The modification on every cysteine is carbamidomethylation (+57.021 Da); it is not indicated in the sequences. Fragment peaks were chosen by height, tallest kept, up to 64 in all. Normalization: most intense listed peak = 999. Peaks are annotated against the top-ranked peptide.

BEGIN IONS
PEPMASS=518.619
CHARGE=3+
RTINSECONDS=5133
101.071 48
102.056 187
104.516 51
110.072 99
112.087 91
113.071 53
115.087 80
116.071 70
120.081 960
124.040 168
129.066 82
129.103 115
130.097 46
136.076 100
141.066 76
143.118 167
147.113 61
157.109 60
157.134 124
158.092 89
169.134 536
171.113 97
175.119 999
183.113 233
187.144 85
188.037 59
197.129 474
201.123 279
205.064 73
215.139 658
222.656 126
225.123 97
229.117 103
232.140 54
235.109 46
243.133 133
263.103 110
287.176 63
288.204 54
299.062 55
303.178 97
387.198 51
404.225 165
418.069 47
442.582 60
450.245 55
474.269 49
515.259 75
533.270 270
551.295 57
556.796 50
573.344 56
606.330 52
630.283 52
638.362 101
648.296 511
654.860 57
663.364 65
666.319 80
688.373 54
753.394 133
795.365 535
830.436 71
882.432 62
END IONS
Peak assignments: immonium E (102.056) | immonium R-NH3 (112.087) | y1-H2O (157.109) | y1-NH3 (158.092) | y1 (175.119) | a2 (201.123) | y3++ (222.656) | b2 (229.117) | y4++ (287.176) | y11+++ (442.582) | y9-NH3++ (556.796) | y4 (573.344) | y10-NH3++ (606.330) | int PVIGRD (638.362) | y11-NH3++ (654.860) | y11++ (663.364) | y5 (688.373)
Call: LDPVIGRDDEIRR
Confidence in the match: 90%
Other contenders: none
Modified residues: none; Intensity explained: 25%; Backbone bonds with an ion: 5 of 12; Organism: Bordetella bronchiseptica; Order not shown by the fragments: L1-D2, P3-D8, I11-R12

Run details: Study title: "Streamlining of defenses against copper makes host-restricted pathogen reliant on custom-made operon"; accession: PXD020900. Species: Bordetella bronchiseptica. Conditions of this sample: material: cells; medium: Stainer-Scholte medium. The protease used was trypsin. These spectra were measured on Q Exactive.